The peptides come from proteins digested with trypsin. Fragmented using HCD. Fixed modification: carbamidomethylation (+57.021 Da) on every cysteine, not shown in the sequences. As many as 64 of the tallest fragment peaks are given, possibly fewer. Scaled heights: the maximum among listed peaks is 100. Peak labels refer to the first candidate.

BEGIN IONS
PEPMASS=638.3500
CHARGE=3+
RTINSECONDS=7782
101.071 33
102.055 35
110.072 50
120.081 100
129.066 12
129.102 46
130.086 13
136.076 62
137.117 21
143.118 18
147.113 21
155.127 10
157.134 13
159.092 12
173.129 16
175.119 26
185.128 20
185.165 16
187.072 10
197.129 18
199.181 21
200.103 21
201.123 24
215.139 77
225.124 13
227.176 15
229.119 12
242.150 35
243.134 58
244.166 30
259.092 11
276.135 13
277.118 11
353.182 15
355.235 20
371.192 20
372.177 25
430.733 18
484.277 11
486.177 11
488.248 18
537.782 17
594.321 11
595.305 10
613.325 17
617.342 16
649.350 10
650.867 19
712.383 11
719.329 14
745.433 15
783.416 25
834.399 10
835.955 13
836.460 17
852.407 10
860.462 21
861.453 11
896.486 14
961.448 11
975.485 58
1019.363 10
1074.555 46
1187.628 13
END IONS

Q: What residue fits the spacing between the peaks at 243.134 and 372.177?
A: A residue mass of 129.043, that of glutamate (E), matches the observed gap of 129.043.

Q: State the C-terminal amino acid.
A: R (arginine).

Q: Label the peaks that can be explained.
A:
175.119,y1
617.342,y5
745.433,y6
860.462,y7
430.733,y7++
975.485,y8
488.248,y8++
1074.555,y9
537.782,y9++
1187.628,y10
594.321,y10++
650.867,y11++
835.955,y14++
243.134,b2
372.177,b3
613.325,b5
225.124,b2-H2O
595.305,b5-H2O
861.453,b15-NH3++
215.139,a2
353.182,internal-ELQ-H2O
355.235,internal-LQL
371.192,internal-ELQ
484.277,internal-ELQL
101.071,Q immonium
102.055,E immonium
836.460,y14++ M+1

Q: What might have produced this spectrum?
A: IEELQLIVN[Deamidated]DKSQNLR - 99%